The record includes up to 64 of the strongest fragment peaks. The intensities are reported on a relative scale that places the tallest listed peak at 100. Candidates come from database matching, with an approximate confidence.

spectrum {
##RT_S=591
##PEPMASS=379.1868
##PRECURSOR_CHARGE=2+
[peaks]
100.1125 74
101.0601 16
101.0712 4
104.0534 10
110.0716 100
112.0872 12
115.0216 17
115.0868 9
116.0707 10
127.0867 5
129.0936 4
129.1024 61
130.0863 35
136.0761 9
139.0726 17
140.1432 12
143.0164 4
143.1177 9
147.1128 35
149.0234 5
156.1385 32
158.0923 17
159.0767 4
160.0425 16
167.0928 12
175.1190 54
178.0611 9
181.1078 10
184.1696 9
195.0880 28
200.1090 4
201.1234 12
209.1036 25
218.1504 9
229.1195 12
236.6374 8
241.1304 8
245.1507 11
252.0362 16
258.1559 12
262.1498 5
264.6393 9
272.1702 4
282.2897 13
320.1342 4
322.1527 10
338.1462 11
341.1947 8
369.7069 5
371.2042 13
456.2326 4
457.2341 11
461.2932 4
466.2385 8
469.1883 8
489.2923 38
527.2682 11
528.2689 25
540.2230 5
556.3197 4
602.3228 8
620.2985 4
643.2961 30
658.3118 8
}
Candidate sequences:
  HAEMAAK 99%
Molecular formula: C31H52N10O10S
Theoretical neutral mass: 756.3589 Da
Cleavages seen: 5 of 6
Observed mass: 756.359 Da
Stretches of unproven order: H1-A2
Ions assigned: 147.1128 y1, 218.1504 y2, 209.1036 b2, 338.1462 b3, 469.1883 b4, 540.2230 b5, 129.1024 y1-H2O, 130.0863 y1-NH3, 201.1234 y2-NH3, 320.1342 b3-H2O, 181.1078 a2, 104.0534 imm(M), 110.0716 imm(H)

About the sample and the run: Recorded for this sample: organism: Mycobacterium smegmatis; material: cell lysate immunoprecipitate; treatment: anti-FLAG pull-down; time: 12 h growth. Digestion of the proteins employed trypsin. Fragmentation by HCD; spectra measured on orbitrap.